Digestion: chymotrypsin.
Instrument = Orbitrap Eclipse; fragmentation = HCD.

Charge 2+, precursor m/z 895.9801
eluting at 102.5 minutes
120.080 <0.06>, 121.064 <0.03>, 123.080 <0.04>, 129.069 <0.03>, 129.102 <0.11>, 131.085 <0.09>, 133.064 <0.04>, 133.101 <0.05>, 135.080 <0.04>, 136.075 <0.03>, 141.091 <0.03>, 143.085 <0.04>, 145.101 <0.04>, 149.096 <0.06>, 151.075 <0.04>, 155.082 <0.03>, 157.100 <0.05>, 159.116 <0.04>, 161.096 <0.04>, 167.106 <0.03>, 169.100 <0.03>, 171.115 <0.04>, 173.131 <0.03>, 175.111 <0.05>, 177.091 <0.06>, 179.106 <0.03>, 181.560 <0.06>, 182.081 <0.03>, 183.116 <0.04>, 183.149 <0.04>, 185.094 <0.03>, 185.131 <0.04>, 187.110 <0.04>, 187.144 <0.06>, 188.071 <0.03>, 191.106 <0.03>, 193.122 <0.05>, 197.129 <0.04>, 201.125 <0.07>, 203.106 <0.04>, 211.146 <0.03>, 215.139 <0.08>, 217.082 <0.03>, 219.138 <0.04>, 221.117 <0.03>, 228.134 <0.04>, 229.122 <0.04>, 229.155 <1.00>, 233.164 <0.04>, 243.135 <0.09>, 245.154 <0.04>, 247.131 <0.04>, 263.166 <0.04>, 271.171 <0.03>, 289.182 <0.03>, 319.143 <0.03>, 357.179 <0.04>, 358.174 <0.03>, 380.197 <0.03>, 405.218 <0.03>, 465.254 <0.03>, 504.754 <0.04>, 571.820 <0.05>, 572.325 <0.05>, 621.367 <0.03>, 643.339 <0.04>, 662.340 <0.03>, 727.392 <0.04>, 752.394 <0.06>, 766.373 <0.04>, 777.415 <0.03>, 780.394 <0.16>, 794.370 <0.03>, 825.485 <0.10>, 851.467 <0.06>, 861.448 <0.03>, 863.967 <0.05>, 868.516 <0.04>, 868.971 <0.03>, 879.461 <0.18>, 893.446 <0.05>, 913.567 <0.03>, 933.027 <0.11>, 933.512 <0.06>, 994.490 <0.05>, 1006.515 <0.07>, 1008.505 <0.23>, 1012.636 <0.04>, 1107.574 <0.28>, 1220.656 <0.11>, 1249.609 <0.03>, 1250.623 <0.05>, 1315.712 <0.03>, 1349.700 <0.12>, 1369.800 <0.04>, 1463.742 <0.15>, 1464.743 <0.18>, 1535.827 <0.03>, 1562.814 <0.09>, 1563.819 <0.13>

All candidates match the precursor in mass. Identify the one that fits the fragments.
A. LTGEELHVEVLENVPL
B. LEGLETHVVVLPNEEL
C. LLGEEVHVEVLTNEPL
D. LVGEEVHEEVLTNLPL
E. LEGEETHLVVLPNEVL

Result: A, LTGEELHVEVLENVPL.

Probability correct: 0.99
Annotated peaks:
| m/z | ion |
|---|---|
| 187.144 | a2 |
| 197.129 | b2-H2O |
| 211.146 | y2-H2O |
| 215.139 | b2 |
| 229.155 | y2 |
| 357.179 | int(LEN) |
| 380.197 | int(ELH) |
| 504.754 | b9²⁺ |
| 643.339 | b6 |
| 752.394 | a7 |
| 780.394 | b7 |
| 851.467 | a8 |
| 861.448 | b8-H2O |
| 879.461 | b8 |
| 1008.505 | b9 |
| 1107.574 | b10 |
| 1220.656 | b11 |
| 1349.700 | b12 |
| 1463.742 | b13 |
| 1464.743 | b13+i |
| 1562.814 | b14 |
| 1563.819 | b14+i |